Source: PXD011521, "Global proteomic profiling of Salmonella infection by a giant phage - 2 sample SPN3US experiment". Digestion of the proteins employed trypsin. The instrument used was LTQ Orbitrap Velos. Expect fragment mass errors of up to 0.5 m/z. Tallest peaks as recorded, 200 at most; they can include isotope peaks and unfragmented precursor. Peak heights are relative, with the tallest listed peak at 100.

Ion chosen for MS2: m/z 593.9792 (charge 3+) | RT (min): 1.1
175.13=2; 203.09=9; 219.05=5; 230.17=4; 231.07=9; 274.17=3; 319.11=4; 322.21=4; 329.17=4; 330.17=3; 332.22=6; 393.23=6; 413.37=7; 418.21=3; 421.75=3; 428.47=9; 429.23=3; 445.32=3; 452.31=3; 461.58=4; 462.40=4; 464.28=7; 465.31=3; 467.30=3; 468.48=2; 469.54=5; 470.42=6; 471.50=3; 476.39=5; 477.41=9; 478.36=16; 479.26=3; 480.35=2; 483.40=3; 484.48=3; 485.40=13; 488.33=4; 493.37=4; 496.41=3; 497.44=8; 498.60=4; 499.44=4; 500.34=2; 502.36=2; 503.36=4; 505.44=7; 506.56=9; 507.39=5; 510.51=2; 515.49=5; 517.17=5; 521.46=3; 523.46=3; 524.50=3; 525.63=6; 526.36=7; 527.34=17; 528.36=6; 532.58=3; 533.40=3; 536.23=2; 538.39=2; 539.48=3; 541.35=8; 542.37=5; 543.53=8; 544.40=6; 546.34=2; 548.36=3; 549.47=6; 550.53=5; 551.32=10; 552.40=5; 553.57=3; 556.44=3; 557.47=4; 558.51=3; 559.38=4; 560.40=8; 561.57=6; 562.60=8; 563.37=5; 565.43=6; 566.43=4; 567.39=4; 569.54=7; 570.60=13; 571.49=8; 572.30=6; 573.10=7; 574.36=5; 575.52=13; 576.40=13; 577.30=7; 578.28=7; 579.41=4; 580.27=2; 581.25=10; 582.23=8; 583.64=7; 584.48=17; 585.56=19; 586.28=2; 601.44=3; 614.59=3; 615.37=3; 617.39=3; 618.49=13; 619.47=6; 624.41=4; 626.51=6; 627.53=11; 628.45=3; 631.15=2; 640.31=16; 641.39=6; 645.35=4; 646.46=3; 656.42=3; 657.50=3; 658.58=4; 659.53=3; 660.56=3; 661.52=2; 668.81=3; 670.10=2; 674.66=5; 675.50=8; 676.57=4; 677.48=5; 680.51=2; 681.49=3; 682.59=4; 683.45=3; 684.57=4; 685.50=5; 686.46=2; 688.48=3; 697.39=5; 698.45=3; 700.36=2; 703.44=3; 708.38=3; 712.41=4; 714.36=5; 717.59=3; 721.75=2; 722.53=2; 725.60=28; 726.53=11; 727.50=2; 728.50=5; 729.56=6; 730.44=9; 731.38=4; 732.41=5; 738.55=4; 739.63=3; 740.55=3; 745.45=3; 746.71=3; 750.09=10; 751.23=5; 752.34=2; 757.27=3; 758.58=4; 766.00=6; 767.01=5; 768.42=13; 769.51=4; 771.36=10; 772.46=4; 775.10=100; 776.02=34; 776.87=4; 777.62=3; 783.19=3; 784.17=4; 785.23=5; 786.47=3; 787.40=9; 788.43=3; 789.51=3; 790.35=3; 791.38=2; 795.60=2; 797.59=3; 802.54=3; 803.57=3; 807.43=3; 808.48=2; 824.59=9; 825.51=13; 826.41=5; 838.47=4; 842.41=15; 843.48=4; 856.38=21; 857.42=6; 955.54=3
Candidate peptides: {"TQVVVLGAGP(+15.99)AGYSAAFR": "75%"}
Fragment annotation:
175.13  y1
322.21  y2
329.17  b3
393.23  y3
464.28  y4
465.31  y4+i
478.36  y9^2
527.34  b5
528.36  b5+i
551.32  y5
552.40  y5+i
618.49  y13-H2O^2
627.53  y13^2
640.31  b6
641.39  b6+i
714.36  y6
768.42  b8
769.51  b8+i
771.36  y7
772.46  y7+i
825.51  b9
826.41  b9+i
842.41  y8
843.48  y8+i